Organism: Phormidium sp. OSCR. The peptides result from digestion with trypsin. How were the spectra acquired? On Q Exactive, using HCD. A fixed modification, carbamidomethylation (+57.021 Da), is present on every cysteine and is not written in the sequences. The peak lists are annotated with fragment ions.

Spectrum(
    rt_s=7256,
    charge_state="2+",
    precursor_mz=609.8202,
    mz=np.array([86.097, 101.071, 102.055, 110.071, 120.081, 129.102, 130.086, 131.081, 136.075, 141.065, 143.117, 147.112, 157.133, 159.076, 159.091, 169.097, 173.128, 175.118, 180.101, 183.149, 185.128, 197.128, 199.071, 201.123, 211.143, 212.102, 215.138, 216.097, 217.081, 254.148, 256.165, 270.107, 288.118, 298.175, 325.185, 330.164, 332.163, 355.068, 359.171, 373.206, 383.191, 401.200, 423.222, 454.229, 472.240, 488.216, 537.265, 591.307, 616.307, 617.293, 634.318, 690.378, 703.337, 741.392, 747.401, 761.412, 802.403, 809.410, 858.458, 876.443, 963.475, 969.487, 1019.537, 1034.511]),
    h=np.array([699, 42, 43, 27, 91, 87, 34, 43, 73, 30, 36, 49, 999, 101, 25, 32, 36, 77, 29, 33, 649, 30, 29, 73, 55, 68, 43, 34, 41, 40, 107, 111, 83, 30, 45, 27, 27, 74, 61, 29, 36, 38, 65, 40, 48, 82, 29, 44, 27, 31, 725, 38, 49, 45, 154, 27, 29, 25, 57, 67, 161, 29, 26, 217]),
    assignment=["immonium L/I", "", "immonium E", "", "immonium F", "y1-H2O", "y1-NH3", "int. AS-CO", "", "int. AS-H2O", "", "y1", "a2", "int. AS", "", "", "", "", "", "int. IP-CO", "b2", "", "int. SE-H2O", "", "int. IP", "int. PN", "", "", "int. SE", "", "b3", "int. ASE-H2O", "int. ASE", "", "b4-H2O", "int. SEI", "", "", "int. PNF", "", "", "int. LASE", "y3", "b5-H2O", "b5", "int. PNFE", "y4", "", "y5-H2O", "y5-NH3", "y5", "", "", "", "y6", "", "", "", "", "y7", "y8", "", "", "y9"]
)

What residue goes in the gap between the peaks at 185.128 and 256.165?
It works out to 71.037, which fits alanine (A) (residue mass 71.037).

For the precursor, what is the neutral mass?
M = (m/z − 1.00728) × 2 = 1217.626 Da.

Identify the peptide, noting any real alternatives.
- ALASEIPNFEK	99%